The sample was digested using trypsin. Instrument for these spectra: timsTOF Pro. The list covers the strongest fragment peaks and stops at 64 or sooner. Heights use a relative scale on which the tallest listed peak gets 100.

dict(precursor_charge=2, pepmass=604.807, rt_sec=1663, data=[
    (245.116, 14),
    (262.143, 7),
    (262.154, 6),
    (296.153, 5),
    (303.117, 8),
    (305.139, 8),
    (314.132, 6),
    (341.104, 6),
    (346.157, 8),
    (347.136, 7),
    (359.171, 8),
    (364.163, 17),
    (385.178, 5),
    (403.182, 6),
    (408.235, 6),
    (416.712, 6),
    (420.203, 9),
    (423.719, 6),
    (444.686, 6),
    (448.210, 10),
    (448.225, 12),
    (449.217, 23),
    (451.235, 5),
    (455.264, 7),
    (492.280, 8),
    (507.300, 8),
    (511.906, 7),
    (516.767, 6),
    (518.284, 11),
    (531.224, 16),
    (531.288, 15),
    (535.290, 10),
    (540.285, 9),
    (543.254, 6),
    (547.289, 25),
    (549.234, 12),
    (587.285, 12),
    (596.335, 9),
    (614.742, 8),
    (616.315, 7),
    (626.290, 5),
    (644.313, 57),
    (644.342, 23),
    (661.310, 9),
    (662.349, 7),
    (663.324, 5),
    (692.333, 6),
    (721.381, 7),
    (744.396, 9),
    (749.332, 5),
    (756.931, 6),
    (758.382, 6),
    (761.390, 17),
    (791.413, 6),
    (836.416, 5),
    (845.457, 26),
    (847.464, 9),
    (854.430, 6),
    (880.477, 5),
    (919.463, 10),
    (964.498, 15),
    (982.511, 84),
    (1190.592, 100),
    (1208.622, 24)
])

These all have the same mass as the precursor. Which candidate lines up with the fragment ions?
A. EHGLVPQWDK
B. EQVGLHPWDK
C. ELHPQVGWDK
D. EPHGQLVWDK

D, sequence EPHGQLVWDK.

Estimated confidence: very strong
Peak assignments: 982.511: y8 | 644.313: b6-H2O | 845.457: y7 | 547.289: y4 | 761.390: b7 | 364.163: b3 | 531.224: b5-H2O | 964.498: y8-H2O | 531.288: y9-H2O++ | 245.116: y2-NH3 | 549.234: b5 | 448.225: y3 | 540.285: y9++ | 420.203: internal PHGQ | 346.157: b3-H2O | 262.143: y2